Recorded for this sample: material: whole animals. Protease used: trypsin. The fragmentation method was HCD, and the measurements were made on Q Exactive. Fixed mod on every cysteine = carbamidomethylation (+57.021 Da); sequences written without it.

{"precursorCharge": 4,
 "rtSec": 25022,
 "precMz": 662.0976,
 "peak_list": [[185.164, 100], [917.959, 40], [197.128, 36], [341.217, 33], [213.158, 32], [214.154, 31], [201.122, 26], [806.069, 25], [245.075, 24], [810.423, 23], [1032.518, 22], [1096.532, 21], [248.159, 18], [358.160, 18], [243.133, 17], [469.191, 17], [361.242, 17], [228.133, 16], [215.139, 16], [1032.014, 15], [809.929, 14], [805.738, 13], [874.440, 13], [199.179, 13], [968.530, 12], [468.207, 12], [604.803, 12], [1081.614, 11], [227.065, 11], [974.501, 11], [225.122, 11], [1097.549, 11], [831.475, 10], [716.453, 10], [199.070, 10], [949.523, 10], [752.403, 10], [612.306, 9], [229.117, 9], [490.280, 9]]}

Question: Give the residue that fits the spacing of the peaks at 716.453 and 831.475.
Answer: That is a gap of 115.022, so it matches aspartate (D) (residue mass 115.027).

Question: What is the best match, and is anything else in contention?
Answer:
1) IVQIEDISEDDGHLIHDLLELTK 99%

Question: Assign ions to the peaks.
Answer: 248.159 -> y2; 361.242 -> y3; 490.280 -> y4; 716.453 -> y6; 831.475 -> y7; 968.530 -> y8; 1081.614 -> y9; 752.403 -> y13++; 809.929 -> y14++; 874.440 -> y15++; 917.959 -> y16++; 612.306 -> y16+++; 974.501 -> y17++; 1032.014 -> y18++; 1096.532 -> y19++; 213.158 -> b2; 341.217 -> b3; 185.164 -> a2; 197.128 -> int LT-H2O; 201.122 -> int IS; 215.139 -> int LT; 225.122 -> int IE-H2O; 227.065 -> int ED-H2O; 228.133 -> int VQ; 229.117 -> int DI; 243.133 -> int IE; 245.075 -> int ED; 358.160 -> int IED; 810.423 -> y14++ M+1; 1032.518 -> y18++ M+1

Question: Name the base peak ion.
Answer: The signal at m/z 185.164 is annotated a2: the first 2 residues (IV), charge 1+, minus CO.

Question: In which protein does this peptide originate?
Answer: Centromere/kinetochore protein zw10 homolog (TRIADDRAFT_51689, B3RKI1, Trichoplax adhaerens), residues 628 to 650.

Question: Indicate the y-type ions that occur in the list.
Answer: y2, y3, y4, y6, y7, y8, y9, y13, y14, y15, y16, y17, y18 and y19.

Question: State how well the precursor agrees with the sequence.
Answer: We calculate m/z 662.0972, so the error is +0.6 ppm.